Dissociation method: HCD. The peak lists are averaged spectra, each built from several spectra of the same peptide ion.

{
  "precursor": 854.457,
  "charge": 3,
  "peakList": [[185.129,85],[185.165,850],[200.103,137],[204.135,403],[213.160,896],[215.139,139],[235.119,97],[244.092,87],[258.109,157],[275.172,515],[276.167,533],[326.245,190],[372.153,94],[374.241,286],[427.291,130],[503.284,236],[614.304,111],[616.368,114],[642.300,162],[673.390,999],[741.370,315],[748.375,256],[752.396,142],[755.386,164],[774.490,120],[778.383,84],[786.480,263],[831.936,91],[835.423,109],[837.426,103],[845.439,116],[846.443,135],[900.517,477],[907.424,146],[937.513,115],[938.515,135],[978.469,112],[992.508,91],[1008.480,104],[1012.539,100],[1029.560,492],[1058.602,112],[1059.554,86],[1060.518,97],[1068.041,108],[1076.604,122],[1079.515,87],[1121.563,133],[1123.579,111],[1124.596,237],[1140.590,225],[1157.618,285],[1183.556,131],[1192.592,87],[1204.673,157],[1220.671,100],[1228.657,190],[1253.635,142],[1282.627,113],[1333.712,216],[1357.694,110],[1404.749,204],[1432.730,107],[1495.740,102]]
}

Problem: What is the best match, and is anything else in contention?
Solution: VLLTPHIGGSTQEAQENIGLEVAGK
Probability correct: 99%

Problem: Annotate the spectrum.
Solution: 185.165: a2; 200.103: int. AQ; 204.135: y2; 213.160: b2; 215.139: int. LT; 235.119: int. PH; 244.092: int. EN; 258.109: int. QE; 275.172: y3; 326.245: b3; 372.153: int. QEN; 374.241: y4; 427.291: b4; 503.284: y5; 616.368: y6; 673.390: y7; 774.490: b7; 786.480: y8; 837.426: y16++; 900.517: y9; 1012.539: y10-NH3; 1029.560: y10; 1058.602: b11-H2O; 1068.041: y21++; 1076.604: b11; 1140.590: y11-NH3; 1157.618: y11; 1204.673: b12; 1228.657: y12; 1333.712: b13; 1357.694: y13; 1404.749: b14

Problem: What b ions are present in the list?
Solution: b2, b3, b4, b7, b11, b12, b13 and b14.

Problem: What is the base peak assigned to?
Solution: The peak at m/z 673.390 belongs to y7, i.e. the last 7 residues (GLEVAGK), charge 1+.

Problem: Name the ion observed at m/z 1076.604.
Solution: Ion b11 is the peak at m/z 1076.604: the first 11 residues (VLLTPHIGGST), charge 1+.

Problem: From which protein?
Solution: D-3-phosphoglycerate dehydrogenase (serA, P0A9T0), residues 287 to 311.